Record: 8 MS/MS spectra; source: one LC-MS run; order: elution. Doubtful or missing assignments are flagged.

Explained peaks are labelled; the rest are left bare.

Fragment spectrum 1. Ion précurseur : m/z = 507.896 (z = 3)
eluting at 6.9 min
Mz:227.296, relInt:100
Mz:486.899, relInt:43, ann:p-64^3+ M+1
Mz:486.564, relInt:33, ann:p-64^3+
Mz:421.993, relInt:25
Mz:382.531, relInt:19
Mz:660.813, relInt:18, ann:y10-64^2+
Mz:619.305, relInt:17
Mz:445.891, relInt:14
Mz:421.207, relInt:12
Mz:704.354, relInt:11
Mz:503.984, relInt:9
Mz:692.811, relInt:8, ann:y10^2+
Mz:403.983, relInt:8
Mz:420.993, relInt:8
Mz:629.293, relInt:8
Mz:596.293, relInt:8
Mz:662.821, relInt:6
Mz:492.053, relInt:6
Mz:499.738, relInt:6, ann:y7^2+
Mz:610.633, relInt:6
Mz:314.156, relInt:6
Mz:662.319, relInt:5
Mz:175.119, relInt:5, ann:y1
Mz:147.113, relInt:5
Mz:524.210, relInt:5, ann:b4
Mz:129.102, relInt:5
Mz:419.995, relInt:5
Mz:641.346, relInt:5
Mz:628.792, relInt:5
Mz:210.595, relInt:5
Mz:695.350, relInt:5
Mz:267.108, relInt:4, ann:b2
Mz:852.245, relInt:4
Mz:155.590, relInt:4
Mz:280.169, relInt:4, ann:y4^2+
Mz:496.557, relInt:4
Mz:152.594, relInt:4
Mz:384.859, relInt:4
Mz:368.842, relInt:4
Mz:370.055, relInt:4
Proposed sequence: HEQEYM[Oxidation]EVRER, probability 0.90
Calculated monoisotopic mass: 1520.6678 Da
Matched intensity: 28%
Species: Homo sapiens
Residues whose order the peaks leave open: Q3-E4, Y5-E7, V8-E10

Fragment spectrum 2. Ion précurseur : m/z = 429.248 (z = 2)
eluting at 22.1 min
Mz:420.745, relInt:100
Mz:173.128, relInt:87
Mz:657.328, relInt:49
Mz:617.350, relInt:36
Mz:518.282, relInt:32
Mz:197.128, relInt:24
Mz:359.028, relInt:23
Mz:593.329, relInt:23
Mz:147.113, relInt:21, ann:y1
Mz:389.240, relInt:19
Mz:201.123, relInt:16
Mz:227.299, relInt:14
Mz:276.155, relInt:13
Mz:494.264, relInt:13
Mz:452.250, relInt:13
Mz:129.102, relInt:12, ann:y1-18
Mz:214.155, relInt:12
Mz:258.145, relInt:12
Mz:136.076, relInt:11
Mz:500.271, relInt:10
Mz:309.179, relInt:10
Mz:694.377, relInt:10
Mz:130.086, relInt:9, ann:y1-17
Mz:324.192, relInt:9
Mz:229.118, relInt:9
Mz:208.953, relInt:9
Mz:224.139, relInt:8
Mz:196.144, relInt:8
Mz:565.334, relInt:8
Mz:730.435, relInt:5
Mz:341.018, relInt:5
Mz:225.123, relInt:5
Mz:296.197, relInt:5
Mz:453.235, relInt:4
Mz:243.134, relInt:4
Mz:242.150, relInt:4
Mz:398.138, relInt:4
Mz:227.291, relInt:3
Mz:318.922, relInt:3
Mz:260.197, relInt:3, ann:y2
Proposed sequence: AEIHFLK, probability 0.55
Looks chimeric with: QLVEIEK [z=2] - b2 242.150, y2 276.155, y3 389.240, y4 518.282, y5 617.350, y6 730.435

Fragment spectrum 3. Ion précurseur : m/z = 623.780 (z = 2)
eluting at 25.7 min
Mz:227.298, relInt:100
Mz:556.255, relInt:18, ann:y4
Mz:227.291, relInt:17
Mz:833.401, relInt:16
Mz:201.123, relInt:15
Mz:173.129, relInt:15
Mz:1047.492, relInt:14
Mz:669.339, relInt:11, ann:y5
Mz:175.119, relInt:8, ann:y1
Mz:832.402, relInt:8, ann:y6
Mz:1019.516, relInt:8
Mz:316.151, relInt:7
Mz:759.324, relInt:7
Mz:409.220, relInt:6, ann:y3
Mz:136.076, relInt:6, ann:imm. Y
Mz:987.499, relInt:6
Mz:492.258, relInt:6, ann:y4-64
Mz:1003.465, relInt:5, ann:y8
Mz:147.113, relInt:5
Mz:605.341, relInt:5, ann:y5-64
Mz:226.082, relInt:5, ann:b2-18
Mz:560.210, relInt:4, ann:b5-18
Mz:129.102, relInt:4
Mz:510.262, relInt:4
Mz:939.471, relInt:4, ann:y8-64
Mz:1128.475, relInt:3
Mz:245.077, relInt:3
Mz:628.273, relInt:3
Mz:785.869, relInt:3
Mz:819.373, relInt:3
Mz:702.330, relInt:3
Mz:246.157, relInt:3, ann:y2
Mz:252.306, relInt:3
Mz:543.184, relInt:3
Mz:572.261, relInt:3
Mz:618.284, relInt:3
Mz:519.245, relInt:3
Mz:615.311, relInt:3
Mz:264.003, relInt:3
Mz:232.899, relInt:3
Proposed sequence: ENGNYIM[Oxidation]YAR, probability 0.99
Calculated monoisotopic mass: 1245.5448 Da
Matched intensity: 25%
Species: Homo sapiens
Residues whose order the peaks leave open: E1-N2, G3-N4

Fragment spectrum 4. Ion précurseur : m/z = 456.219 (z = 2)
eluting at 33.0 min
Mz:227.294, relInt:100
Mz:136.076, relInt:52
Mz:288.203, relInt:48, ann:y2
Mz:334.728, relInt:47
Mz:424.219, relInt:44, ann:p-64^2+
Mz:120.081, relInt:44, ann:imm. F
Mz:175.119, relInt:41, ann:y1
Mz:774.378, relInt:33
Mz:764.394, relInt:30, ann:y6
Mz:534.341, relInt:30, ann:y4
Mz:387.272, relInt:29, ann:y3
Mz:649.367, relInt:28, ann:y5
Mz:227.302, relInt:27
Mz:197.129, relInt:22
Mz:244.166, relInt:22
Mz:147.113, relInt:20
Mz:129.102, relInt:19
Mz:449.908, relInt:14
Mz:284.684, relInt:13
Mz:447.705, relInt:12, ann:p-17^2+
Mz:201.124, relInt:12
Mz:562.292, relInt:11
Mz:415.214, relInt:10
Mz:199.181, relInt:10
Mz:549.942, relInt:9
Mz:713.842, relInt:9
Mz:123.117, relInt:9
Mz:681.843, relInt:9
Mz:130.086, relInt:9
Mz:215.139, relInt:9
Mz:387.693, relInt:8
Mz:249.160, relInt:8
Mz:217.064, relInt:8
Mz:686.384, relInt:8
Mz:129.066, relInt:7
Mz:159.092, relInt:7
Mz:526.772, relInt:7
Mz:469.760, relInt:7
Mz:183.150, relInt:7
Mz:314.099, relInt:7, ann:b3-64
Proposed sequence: M[Oxidation]DDFVLR, probability 0.99
Calculated monoisotopic mass: 910.4219 Da
Matched intensity: 37%
Species: Homo sapiens
Residues whose order the peaks leave open: none

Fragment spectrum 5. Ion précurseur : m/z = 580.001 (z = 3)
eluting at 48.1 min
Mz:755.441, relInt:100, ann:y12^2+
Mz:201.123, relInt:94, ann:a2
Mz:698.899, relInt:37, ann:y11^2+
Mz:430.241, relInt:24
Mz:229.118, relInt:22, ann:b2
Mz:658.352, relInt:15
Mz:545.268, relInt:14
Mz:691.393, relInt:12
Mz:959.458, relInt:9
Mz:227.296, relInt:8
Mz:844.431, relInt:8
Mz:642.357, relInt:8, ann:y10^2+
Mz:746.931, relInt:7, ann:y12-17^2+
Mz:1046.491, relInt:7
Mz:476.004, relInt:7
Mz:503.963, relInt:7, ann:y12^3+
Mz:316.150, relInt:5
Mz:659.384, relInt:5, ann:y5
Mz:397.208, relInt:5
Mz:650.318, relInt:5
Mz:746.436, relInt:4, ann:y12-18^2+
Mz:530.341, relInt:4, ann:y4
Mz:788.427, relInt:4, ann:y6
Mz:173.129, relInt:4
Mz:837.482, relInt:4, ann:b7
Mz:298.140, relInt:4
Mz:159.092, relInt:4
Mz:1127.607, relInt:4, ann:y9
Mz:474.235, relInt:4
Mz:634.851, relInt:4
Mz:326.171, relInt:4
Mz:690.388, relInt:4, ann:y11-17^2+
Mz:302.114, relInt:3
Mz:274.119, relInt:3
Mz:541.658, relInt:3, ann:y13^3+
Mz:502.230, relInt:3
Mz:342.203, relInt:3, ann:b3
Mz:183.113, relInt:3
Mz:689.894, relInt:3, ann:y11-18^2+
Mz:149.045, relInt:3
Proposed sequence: DILLRPELEELRNK, probability 0.99
Calculated monoisotopic mass: 1736.9785 Da
Matched intensity: 67%
Species: Homo sapiens
Residues whose order the peaks leave open: P6-E7, L11-K14

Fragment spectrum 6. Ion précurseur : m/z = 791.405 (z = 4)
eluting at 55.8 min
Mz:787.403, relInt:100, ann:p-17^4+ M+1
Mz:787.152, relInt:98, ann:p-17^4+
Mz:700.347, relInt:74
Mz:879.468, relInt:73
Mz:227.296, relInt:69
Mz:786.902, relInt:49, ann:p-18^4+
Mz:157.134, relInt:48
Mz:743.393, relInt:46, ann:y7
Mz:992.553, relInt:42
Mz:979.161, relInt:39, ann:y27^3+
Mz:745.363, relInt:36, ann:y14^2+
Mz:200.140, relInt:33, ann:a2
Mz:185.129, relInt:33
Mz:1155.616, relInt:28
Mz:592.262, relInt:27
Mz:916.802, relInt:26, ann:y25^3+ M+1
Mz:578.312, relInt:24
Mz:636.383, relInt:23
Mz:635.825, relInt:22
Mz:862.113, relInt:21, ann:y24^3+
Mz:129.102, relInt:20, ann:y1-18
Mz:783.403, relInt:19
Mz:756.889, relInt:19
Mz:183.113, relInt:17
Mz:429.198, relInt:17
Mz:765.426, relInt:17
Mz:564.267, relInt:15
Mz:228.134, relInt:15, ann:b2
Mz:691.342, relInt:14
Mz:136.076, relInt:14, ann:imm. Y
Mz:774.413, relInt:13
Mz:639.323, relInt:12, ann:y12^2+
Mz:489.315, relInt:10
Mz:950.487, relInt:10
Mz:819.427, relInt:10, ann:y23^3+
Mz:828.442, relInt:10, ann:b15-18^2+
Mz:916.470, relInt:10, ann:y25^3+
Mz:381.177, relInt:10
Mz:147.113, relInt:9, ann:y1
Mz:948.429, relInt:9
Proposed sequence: QVSTYQEVIRGEGILPDGGEYKPPSDSLK, probability 0.90
Calculated monoisotopic mass: 3161.5881 Da
Matched intensity: 46%
Species: Homo sapiens
Residues whose order the peaks leave open: Q1-V2, S3-T4, E7-L15, P16-D17, G18-K22, P23-L28

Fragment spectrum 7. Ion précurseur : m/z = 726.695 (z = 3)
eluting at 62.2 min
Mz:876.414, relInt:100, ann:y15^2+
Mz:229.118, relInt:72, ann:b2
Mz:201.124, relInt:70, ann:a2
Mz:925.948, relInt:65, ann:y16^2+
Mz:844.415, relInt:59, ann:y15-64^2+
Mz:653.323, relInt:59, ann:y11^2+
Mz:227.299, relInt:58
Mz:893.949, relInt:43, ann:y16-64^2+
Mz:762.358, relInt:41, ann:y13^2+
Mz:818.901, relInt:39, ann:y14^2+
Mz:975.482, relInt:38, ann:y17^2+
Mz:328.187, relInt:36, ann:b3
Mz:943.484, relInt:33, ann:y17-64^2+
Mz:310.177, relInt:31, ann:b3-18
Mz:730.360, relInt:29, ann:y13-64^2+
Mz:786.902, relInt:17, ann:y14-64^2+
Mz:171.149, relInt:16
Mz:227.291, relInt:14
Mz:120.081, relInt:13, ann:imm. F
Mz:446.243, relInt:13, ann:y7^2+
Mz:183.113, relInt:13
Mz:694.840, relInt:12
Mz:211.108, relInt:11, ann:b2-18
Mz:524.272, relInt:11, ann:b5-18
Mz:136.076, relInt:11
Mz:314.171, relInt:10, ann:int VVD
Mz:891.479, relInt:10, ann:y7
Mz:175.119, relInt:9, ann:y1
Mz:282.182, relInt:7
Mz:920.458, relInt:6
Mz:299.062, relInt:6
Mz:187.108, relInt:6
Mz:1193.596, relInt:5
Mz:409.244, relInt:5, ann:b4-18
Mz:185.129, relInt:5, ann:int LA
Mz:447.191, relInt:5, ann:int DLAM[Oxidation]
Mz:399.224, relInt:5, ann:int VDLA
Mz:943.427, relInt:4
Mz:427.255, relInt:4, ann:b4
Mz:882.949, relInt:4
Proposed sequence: EVVVDLAM[Oxidation]PMADGREFNLR, probability 0.90
Calculated monoisotopic mass: 2177.0609 Da
Matched intensity: 84%
Species: Homo sapiens
Residues whose order the peaks leave open: E1-V2, A7-M8, P9-D12, G13-L18

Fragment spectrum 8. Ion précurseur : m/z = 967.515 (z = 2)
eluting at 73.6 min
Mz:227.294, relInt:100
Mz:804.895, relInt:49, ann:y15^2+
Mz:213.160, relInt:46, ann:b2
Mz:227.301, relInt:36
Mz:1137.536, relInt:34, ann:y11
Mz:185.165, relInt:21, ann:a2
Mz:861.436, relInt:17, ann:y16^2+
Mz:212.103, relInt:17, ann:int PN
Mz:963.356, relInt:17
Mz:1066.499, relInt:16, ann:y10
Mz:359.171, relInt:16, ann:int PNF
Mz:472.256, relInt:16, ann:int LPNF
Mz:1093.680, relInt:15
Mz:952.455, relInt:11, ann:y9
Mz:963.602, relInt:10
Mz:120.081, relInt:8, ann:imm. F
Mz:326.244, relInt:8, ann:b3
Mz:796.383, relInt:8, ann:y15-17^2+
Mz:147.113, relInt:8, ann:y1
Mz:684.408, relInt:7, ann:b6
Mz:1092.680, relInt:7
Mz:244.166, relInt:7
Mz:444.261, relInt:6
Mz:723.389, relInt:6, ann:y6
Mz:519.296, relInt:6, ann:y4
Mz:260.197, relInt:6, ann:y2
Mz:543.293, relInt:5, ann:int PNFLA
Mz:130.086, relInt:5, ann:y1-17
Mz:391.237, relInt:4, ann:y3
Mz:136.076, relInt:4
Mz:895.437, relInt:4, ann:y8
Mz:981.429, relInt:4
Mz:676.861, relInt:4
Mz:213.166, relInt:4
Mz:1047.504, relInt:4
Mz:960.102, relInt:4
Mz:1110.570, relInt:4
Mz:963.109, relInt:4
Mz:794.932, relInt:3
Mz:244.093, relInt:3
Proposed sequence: VILPNFLANGGDGFQMIK, probability 0.99
Calculated monoisotopic mass: 1933.0132 Da
Matched intensity: 58%
Species: Homo sapiens
Residues whose order the peaks leave open: V1-I2, P4-F6, G11-D12, G13-F14

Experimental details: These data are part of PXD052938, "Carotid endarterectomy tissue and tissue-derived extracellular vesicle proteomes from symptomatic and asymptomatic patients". Sample: Homo sapiens. Proteins were cut into peptides with trypsin. MS/MS on Orbitrap Exploris 480, fragmentation by HCD.